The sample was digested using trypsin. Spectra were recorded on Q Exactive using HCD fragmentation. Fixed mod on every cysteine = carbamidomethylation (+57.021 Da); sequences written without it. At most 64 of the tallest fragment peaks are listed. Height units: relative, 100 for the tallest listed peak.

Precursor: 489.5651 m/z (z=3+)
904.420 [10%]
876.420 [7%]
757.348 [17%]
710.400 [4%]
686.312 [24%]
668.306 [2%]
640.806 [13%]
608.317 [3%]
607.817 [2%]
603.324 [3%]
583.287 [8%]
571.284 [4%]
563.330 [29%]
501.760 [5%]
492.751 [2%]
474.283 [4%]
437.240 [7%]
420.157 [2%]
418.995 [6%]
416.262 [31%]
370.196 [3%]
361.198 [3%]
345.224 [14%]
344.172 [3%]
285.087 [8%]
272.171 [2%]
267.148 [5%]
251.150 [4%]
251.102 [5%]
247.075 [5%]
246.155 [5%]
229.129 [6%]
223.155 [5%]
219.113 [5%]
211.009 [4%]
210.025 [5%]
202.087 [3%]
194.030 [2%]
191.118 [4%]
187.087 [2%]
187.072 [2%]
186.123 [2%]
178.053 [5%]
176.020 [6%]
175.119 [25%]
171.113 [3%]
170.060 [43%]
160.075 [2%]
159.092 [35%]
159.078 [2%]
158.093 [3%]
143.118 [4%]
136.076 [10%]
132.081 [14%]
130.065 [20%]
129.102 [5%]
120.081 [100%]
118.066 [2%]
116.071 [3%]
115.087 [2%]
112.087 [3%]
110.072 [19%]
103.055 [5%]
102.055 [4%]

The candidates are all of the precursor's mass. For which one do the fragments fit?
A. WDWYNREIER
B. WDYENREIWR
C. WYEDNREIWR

WDYENREIWR, listed as B. How many b and y ions does each candidate match? 3 for A, 8 for B and 6 for C.

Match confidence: 99%
Annotation:
immonium E: 102.06
immonium R-17: 112.09
immonium Y: 136.08
y1-17: 158.09
immonium W: 159.09
y1: 175.12
y3-17(2+): 229.13
y2-17: 344.17
y2: 361.20
y6(2+): 437.24
y3: 474.28
y7-18(2+): 492.75
y7(2+): 501.76
y8(2+): 583.29
y4: 603.32
y9(2+): 640.81